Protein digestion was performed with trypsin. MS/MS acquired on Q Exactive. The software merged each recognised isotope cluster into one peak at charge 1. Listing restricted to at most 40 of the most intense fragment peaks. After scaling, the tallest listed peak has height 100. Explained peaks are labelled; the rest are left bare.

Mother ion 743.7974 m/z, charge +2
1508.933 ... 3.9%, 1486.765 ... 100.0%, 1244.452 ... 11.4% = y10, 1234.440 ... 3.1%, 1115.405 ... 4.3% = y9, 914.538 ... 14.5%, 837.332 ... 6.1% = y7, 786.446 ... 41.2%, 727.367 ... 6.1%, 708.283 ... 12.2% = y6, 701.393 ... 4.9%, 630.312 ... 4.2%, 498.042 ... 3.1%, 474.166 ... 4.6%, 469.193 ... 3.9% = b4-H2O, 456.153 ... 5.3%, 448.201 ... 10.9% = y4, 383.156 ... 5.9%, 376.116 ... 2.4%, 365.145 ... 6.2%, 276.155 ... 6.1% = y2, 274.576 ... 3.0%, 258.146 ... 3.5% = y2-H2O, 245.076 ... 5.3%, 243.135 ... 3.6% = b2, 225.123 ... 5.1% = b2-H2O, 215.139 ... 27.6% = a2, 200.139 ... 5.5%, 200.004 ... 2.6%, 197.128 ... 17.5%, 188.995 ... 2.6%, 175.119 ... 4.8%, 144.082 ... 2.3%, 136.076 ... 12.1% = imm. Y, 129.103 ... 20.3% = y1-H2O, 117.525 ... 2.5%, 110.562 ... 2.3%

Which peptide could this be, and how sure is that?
{"ELEDYEMEGDEK": "high"}

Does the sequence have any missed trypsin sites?
None.

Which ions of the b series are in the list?
b2.